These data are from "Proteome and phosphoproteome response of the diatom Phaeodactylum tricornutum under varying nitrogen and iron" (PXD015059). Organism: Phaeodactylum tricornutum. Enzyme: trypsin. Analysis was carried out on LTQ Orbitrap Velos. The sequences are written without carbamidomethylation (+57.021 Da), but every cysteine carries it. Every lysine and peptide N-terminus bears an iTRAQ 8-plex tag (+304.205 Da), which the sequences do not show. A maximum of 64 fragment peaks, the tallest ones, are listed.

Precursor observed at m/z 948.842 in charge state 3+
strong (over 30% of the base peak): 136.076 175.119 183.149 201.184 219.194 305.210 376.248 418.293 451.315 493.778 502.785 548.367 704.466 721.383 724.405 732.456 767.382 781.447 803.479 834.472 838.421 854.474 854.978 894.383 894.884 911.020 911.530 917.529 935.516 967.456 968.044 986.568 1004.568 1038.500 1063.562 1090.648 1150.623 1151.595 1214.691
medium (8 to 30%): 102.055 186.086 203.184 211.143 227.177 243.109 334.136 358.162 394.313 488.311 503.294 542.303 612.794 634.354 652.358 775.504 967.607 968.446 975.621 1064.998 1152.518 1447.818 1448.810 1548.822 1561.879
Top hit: INSIANSPIFADFSQTLSGTSTIR
Estimated probability: 99%
Chemical formula: C118[13C]7H202N33[15N]O41 | Calculated mass: 2843.4972 Da | Backbone bonds with an ion: 13 of 23 | Order not shown by the fragments: N2-I4, P8-I9, F10-F13, G19-I23
Fragment assignments:
m/z 175.119: y1
m/z 305.210: tag ion
m/z 418.293: b1
m/z 634.354: y6
m/z 704.466: a4
m/z 721.383: y7
m/z 732.456: b4
m/z 803.479: b5
m/z 834.472: y8
m/z 917.529: b6
m/z 935.516: y9
m/z 986.568: b7-H2O
m/z 1004.568: b7
m/z 1063.562: y10
m/z 1150.623: y11
m/z 1214.691: b9